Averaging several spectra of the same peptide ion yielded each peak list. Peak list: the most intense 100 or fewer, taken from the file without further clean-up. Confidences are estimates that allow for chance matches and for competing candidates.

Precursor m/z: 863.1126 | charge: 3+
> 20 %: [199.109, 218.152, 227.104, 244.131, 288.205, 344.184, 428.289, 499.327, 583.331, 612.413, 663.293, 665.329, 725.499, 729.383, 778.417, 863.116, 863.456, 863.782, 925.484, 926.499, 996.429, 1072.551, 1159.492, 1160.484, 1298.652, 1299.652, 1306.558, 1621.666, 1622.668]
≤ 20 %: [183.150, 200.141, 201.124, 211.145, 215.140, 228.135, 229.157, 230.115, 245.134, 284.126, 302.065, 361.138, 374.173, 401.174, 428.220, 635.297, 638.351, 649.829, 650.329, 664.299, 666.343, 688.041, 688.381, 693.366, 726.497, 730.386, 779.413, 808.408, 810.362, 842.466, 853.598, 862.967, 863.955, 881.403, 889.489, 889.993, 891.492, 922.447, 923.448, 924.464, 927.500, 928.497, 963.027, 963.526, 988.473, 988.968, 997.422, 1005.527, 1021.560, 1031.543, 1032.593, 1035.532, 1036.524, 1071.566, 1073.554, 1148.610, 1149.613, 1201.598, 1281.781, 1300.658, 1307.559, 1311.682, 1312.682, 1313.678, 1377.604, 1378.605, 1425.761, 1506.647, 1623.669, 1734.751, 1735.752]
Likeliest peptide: Q[Gln->pyro-Glu]WDLHFADYFAEDLKLLAPLAK
Confidence: 99%
Modified residues: cyclisation to pyroglutamate on Q1
Molecular formula: C125H179N27O33
Bond coverage: 16 of 21
Order taken from the database: Q1-L4, P19-L20, A21-K22
Ion assignments:
ion	m/z
y4	428.289
y7	725.499
b9	1159.492
b5	663.293
b8	996.429
b13	1621.666
y2	218.152
p(3+)	863.116
y5	499.327
b9 iso1	1160.484
b10	1306.558
y6	612.413
b13 iso1	1622.668
y2-H2O	200.141
b6	810.362
y8	853.598
a5	635.297
b8 iso1	997.422
y17(2+) iso1	963.526
b14 iso1	1735.752
y7 iso1	726.497
b16(2+)	988.473
b14	1734.751
b10 iso1	1307.559
y2-NH3	201.124
y16(2+) iso1	889.993
b11	1377.604
b13 iso2	1623.669
y17(2+)	963.027
b5 iso1	664.299
y16(2+)	889.489
b7	881.403
b11 iso1	1378.605
y12	1281.781
b12	1506.647
b16(2+) iso1	988.968
y18(2+)	1031.543

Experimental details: Derived from Escherichia coli. Fragmentation was carried out by HCD.